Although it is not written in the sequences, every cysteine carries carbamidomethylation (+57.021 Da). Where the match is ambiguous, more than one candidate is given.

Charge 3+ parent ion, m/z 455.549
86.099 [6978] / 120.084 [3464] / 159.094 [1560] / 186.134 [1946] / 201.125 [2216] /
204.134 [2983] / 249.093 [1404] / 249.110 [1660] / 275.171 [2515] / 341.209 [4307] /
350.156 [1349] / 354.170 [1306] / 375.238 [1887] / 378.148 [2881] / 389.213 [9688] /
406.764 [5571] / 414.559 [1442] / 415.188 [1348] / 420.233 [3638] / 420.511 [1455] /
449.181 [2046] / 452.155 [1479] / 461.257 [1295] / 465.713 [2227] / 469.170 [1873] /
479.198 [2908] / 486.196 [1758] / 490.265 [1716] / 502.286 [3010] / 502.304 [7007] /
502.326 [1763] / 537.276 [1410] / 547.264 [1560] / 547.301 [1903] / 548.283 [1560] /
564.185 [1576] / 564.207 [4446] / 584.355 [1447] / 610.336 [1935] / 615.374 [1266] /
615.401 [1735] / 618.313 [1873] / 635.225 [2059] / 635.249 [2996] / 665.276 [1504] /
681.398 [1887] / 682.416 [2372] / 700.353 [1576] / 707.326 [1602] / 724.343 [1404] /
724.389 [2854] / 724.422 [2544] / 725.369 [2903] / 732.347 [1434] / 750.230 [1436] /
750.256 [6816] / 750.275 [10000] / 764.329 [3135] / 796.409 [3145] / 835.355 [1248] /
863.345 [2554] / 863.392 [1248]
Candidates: {"[Gln->pyro-Glu]-QHEADADLINAGK": "99%"}
PTMs: cyclisation to pyroglutamate on the N-terminus; Chemical formula: C57H89N17O22; Calculated mass: 1363.6368 Da; Intensity explained: 35%; Bonds covered: 9 of 12; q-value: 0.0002
Labelled peaks: 750.275 -> b7+, 389.213 -> y4+, 502.304 -> y5+, 86.099 -> Imm-L/I, 564.207 -> b5+, 635.249 -> b6+, 204.134 -> y2+, 863.345 -> b8+, 275.171 -> y3+, 449.181 -> b4+, 618.313 -> y12-H2O++, 249.093 -> b2+, 615.374 -> y6+, 835.355 -> a8+

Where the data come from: In terms of species, the sample is from Homo sapiens. Deep one-shot shotgun proteome profiling of an adult human dermal fibroblast cell line using a two-meter monolithic silica C18 capillary column without prefractionation. Triplicate measurements were merged to build a customised protein database for a project on iPS cells. Cleavage enzyme: trypsin. The spectra were recorded on TripleTOF 5600.